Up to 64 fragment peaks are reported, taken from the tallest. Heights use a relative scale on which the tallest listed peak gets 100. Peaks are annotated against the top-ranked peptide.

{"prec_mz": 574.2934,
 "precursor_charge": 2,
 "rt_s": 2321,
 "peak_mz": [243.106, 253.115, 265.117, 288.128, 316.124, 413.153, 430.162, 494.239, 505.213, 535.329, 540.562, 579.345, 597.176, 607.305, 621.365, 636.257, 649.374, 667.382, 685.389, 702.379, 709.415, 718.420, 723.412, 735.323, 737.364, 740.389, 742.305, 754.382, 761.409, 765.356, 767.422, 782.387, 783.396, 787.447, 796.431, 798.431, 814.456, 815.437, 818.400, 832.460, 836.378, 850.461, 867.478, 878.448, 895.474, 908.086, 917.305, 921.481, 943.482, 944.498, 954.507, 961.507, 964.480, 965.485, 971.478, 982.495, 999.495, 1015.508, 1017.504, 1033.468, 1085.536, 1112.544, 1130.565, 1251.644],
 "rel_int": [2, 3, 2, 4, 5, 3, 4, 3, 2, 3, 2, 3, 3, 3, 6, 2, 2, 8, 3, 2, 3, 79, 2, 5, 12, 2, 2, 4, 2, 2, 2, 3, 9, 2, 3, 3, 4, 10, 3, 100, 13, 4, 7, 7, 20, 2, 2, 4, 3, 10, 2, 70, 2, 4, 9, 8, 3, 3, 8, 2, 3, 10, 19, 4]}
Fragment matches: 832.460 is y7+, 718.420 is y6+, 961.507 is y8+, 895.474 is b7+, 944.498 is y8-NH3+, 815.437 is y7-NH3+, 982.495 is b8+, 867.478 is a7+, 878.448 is b7-NH3+, 621.365 is y5+, 316.124 is b2+, 288.128 is a2+, 754.382 is a6+, 814.456 is y7-H2O+, 430.162 is b3+, 965.485 is b8-NH3+, 413.153 is b3-NH3+, 782.387 is b6+, 253.115 is y2+, 943.482 is y8-H2O+, 964.480 is b8-H2O+, 765.356 is b6-NH3+, 954.507 is a8+
Candidate peptides:
1. WENPRVLSF [99%]
Modifications: none | Error: -8.7 ppm | Bonds covered: 7 of 8 | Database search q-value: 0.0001 | Organism: Homo sapiens | Measured neutral mass: 1146.572 Da

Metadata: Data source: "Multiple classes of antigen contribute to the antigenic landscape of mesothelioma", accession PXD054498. Sample origin: Homo sapiens. Conditions of this sample: material: pleural effusion cells; clinical group: epithelioid malignant pleural mesothelioma; extract: HLA class I peptides (W6/32 immunoprecipitation). Protease digestion: not performed. Analysis was carried out on Bruker Daltonics timsTOF series.